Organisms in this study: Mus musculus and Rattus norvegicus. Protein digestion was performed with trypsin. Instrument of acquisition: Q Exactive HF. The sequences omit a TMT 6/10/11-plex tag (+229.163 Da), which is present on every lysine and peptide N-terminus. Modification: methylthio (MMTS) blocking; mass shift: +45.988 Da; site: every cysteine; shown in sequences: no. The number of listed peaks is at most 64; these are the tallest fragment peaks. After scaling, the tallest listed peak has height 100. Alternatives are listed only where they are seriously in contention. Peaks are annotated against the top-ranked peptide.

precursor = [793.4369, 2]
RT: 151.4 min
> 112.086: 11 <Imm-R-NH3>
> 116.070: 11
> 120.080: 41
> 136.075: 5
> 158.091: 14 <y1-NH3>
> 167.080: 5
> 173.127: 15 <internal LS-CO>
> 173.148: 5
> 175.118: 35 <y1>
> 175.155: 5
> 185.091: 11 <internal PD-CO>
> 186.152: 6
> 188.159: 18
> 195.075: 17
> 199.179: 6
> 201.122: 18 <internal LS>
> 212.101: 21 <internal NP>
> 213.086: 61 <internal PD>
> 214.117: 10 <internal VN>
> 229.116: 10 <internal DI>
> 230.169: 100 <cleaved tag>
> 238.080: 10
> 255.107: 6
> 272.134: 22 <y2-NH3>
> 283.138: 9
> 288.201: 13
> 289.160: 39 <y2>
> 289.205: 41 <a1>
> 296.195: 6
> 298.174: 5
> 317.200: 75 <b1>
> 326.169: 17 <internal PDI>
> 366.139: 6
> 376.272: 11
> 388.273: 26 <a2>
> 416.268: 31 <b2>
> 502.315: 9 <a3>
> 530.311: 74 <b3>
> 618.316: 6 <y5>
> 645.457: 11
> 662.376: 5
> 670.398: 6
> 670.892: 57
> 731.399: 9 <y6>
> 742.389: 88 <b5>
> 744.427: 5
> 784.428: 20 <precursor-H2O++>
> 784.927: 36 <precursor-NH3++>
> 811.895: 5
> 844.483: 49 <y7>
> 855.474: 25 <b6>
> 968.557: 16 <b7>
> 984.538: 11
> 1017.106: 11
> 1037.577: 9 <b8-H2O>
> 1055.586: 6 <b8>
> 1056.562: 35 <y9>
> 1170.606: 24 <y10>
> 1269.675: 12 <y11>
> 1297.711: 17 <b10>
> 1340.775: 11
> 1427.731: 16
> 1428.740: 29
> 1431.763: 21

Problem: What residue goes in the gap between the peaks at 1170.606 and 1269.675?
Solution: The interval measures 99.069 and matches valine (V), residue mass 99.068.

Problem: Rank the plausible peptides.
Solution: SVNPDILSLENR - almost certain, 99%

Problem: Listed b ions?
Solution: b1, b2, b3, b5, b6, b7, b8 and b10.

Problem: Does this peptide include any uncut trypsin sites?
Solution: No, none.

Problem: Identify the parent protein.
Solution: Telomerase protein component 1 (Tep1, O08653, Rattus norvegicus), residues 39 to 50.

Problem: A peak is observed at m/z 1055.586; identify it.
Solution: The peak at m/z 1055.586 comes from b8, that is, the first 8 residues (SVNPDILS), charge 1+.